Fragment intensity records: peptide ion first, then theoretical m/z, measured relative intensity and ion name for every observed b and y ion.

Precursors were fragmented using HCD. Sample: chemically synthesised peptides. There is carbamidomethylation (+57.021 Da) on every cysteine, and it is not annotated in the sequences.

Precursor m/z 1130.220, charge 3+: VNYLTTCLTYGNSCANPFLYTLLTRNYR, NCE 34
175.119   21 (y1)
214.119   100 (b2)
338.182   4 (y2)
377.182   63 (b3)
411.733   5 (y6^2)
452.225   8 (y3)
518.799   5 (y8^2)
600.330   8 (y9^2)
692.361   9 (b6)
778.933   15 (y12^2)
835.954   5 (y13^2)
951.488   5 (y15^2)
995.004   7 (y16^2)
1052.026   10 (y17^2)
1080.536   42 (y18^2)
1212.592   40 (y20^2)
1269.134   22 (y21^2)
1349.149   17 (y22^2)
1399.673   23 (y23^2)
1400.651   67 (b12)
1450.197   22 (y24^2)

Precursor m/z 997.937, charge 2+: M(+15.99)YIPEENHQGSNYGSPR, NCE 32
272.172   2 (y2)
311.106   39 (b2)
424.190   45 (b3)
579.289   3 (y5)
608.776   3 (y11^2)
673.298   4 (y12^2)
780.363   3 (y7)
786.345   100 (y14^2)
837.385   22 (y8)
842.887   16 (y15^2)
965.444   20 (y9)
1102.502   10 (y10)
1216.545   11 (y11)
1345.588   10 (y12)
1571.683   80 (y14)

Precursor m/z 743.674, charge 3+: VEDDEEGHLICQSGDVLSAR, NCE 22
175.119   16 (y1)
229.118   79 (b2)
333.188   14 (y3)
344.145   13 (b3)
446.272   19 (y4)
512.715   12 (b9^2)
545.341   18 (y5)
546.759   35 (y10^2)
649.272   14 (b11^2)
660.367   15 (y6)
713.301   30 (b12^2)
717.389   48 (y7)
728.372   34 (y13^2)
804.421   60 (y8)
821.404   13 (y15^2)
842.841   23 (b15^2)
885.926   18 (y16^2)
932.480   28 (y9)
943.439   17 (y17^2)
1000.953   100 (y18^2)
1065.474   34 (y19^2)
1137.506   27 (b10)

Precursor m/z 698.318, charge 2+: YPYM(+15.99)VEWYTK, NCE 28
147.113   10 (y1)
248.160   17 (y2)
261.123   19 (b2)
411.224   8 (y3)
424.187   6 (b3)
486.728   1 (y7^2)
568.260   10 (y8^2)
571.222   5 (b4)
597.303   12 (y4)
616.786   100 (y9^2)
670.291   3 (b5)
726.346   11 (y5)
799.333   6 (b6)
825.414   17 (y6)
972.450   14 (y7)
985.412   7 (b7)
1135.513   21 (y8)
1148.476   3 (b8)
1232.566   6 (y9)
1249.523   1 (b9)

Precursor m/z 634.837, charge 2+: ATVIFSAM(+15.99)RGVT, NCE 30
120.066   6 (y1)
173.092   17 (b2)
219.134   3 (y2)
272.160   32 (b3)
369.184   2 (y7^2)
385.245   25 (b4)
432.257   5 (y4)
442.718   7 (y8^2)
497.263   2 (b9^2)
499.260   2 (y9^2)
525.774   4 (b10^2)
532.313   3 (b5)
579.292   8 (y5)
650.329   18 (y6)
737.361   74 (y7)
884.429   100 (y8)
993.519   1 (b9)
997.514   34 (y9)
1050.540   7 (b10)
1096.582   7 (y10)
1149.609   2 (b11)

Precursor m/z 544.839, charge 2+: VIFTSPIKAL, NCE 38
132.102   12 (y1)
203.139   8 (y2)
213.160   99 (b2)
271.189   9 (y5^2)
314.705   2 (y6^2)
331.234   100 (y3)
360.228   7 (b3)
444.318   7 (y4)
461.276   2 (b4)
479.292   10 (b9^2)
541.371   52 (y5)
548.308   1 (b5)
628.403   23 (y6)
645.361   1 (b6)
729.451   11 (y7)
876.519   24 (y8)
957.577   1 (b9)
989.603   2 (y9)

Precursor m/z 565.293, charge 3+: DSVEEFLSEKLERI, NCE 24
132.102   1 (y1)
203.066   14 (b2)
288.203   1 (y2)
302.135   3 (b3)
329.716   1 (y5^2)
394.237   1 (y6^2)
417.246   1 (y3)
431.177   3 (b4)
437.753   7 (y7^2)
494.295   3 (y8^2)
530.330   1 (y4)
560.220   1 (b5)
567.830   12 (y9^2)
632.351   31 (y10^2)
658.425   1 (y5)
696.872   100 (y11^2)
707.288   1 (b6)
746.406   45 (y12^2)
789.922   2 (y13^2)
820.372   1 (b7)
874.499   2 (y7)
987.583   1 (y8)
1134.652   1 (y9)

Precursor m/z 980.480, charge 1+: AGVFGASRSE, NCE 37
129.066   14 (b2)
148.060   4 (y1)
228.134   100 (b3)
235.092   40 (y2)
375.203   16 (b4)
391.194   24 (y3)
432.224   36 (b5)
478.226   21 (y4)
503.261   24 (b6)
549.263   11 (y5)
590.293   6 (b7)
606.284   21 (y6)
746.394   49 (b8)
753.353   16 (y7)
833.426   19 (b9)
852.421   5 (y8)
909.442   6 (y9)